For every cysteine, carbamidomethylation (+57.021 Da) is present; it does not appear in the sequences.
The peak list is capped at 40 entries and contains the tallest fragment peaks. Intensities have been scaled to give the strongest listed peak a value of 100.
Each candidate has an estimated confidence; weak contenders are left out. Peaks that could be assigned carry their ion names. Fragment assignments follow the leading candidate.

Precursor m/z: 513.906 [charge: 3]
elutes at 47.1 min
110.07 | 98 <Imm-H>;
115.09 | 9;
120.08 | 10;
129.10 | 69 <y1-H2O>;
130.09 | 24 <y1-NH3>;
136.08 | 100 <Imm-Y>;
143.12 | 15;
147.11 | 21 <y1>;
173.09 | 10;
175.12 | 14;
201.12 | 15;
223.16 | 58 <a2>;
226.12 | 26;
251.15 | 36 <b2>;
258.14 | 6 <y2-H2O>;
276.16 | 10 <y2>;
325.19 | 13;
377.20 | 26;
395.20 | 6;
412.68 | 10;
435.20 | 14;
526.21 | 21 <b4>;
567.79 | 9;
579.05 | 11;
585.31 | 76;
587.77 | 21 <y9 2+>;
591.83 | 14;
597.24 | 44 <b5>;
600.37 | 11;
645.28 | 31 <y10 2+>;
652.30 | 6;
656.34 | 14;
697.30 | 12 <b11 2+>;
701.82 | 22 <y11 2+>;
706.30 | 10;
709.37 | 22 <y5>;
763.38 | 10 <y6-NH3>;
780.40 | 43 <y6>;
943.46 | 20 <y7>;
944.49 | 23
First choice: HIDCAYAYRNEK (0.99)
Modified residues: only the fixed ones
Chemical formula: C66H98N20O21S
Calculated mass: 1538.6936 Da
Intensity explained: 66%
Bond coverage: 9 of 11
Order not fixed by the main ion series: Y8-N10

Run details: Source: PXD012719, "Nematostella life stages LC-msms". Sample from Nematostella vectensis. Proteins were digested with trypsin. Instrument = Q Exactive; fragmentation = HCD.